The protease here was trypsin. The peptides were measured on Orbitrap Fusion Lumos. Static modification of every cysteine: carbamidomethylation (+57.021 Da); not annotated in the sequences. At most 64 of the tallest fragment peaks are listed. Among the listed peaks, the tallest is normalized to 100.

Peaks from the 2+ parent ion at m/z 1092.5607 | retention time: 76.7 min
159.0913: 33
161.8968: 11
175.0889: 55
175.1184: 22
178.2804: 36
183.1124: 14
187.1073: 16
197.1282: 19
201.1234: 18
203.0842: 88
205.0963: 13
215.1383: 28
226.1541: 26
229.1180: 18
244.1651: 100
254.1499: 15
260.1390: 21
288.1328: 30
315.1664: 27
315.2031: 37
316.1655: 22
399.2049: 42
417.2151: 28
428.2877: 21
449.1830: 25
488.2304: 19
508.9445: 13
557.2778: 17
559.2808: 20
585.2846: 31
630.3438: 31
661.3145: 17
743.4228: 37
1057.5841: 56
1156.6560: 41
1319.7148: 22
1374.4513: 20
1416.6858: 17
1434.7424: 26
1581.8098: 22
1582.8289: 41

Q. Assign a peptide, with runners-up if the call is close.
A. AMLTWFDYVNTVLSDLAPK [near certain]

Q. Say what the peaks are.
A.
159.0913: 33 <imm. W>
161.8968: 11 <?>
175.0889: 55 <a2+>
175.1184: 22 <?>
178.2804: 36 <?>
183.1124: 14 <internal-TV-H2O>
187.1073: 16 <?>
197.1282: 19 <internal-LT-H2O>
201.1234: 18 <internal-TV>
203.0842: 88 <b2+>
205.0963: 13 <?>
215.1383: 28 <internal-LT>
226.1541: 26 <y2-H2O+>
229.1180: 18 <internal-DL>
244.1651: 100 <y2+>
254.1499: 15 <?>
260.1390: 21 <internal-TW-CO>
288.1328: 30 <internal-TW>
315.1664: 27 <internal-VNT>
315.2031: 37 <y3+>
316.1655: 22 <b3+>
399.2049: 42 <b4-H2O+>
417.2151: 28 <b4+>
428.2877: 21 <y4+>
449.1830: 25 <internal-WFD>
488.2304: 19 <?>
508.9445: 13 <?>
557.2778: 17 <?>
559.2808: 20 <?>
585.2846: 31 <b5-H2O+>
630.3438: 31 <y6+>
661.3145: 17 <?>
743.4228: 37 <y7+>
1057.5841: 56 <y10+>
1156.6560: 41 <y11+>
1319.7148: 22 <y12+>
1374.4513: 20 <?>
1416.6858: 17 <?>
1434.7424: 26 <y13+>
1581.8098: 22 <y14+>
1582.8289: 41 <?>

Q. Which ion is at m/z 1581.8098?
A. m/z 1581.8098 is labelled y14+, which refers to the last 14 residues (FDYVNTVLSDLAPK), charge 1+.

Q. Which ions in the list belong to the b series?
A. b2, b3 and b4.